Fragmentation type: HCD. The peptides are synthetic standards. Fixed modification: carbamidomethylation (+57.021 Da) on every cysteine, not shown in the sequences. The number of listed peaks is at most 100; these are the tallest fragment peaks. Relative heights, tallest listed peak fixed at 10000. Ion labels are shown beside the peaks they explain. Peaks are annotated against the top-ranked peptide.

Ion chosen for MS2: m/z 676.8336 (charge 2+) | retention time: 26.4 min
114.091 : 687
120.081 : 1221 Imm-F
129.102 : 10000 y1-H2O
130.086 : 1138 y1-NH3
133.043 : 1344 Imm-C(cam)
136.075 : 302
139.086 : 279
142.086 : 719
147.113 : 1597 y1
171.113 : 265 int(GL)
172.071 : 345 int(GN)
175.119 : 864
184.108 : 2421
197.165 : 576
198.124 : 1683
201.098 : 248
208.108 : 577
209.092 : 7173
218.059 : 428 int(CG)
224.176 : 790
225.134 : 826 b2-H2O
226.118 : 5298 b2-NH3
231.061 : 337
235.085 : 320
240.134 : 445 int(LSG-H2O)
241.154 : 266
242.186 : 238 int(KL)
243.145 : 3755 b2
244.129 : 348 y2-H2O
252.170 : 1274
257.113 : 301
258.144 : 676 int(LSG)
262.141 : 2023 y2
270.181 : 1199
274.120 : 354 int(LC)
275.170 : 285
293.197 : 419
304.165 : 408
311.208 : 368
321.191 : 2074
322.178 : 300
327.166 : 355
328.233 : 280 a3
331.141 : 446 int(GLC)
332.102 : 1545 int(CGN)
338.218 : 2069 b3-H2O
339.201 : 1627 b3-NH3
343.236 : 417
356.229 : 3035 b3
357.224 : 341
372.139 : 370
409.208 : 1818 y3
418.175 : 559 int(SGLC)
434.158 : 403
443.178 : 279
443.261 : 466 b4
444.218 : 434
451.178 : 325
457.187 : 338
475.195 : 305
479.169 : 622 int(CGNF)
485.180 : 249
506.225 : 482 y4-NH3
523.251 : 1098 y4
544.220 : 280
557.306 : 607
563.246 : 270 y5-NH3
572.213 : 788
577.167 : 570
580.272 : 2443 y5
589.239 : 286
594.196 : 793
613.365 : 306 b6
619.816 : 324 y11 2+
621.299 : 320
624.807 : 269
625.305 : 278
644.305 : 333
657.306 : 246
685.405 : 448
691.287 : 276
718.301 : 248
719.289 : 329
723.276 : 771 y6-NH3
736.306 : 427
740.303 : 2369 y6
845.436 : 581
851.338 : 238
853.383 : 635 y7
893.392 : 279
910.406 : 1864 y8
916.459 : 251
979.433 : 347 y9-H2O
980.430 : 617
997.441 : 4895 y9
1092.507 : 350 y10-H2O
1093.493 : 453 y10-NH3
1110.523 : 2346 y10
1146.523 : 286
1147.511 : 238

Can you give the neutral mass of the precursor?
1351.653 Da, obtained as 2 × (m/z − 1.00728).

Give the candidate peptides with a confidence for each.
NKLSGLCGNFDK, 99%

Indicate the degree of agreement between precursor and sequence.
Taking 676.8350 as the calculated m/z, the error equals -2.1 ppm.

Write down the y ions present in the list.
y1, y2, y3, y4, y5, y6, y7, y8, y9, y10 and y11.

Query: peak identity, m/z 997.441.
Peak at m/z 997.441, assigned y9: the last 9 residues (SGLCGNFDK), charge 1+.

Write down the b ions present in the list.
b2, b3, b4 and b6.